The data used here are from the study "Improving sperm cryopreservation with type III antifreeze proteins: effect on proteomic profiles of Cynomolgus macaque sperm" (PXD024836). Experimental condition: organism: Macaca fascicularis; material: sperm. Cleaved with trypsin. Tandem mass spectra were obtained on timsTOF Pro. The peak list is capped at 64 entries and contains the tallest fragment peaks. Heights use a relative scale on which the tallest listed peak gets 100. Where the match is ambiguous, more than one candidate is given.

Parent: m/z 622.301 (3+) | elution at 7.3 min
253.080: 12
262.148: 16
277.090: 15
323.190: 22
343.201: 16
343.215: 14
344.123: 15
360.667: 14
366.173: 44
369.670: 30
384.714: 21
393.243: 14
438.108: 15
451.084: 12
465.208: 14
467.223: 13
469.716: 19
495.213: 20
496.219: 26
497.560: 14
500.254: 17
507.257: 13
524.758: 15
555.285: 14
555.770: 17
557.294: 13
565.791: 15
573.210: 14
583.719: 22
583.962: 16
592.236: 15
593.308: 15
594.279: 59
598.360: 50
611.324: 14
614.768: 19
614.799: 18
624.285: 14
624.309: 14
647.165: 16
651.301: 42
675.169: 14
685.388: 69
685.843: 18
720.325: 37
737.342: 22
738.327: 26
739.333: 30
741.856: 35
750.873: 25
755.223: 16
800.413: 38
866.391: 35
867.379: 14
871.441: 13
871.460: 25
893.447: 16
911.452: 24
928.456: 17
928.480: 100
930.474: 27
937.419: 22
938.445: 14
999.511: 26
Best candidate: DHIEVGSQAGADSTRPPK
Estimated probability: 0.99
PTMs: none; Formula: C77H125N25O29; Calculated monoisotopic mass: 1863.9075 Da; Cleavages seen: 12 of 17; Measured neutral mass: 1863.881 Da
Annotation: y5 = 598.360, y6 = 685.388, y6++ = 343.201, y7 = 800.413, y8 = 871.460, y9 = 928.480, y10 = 999.511, y10++ = 500.254, y14++ = 685.843, y17+++ = 583.962, b3 = 366.173, b4 = 495.213, b5 = 594.279, b6 = 651.301, b7 = 738.327, b7++ = 369.670, b8 = 866.391, b9 = 937.419, y9-NH3 = 911.452, y11-H2O++ = 555.285, y11-NH3++ = 555.770, y15-NH3++ = 741.856, b7-H2O = 720.325, b7-H2O++ = 360.667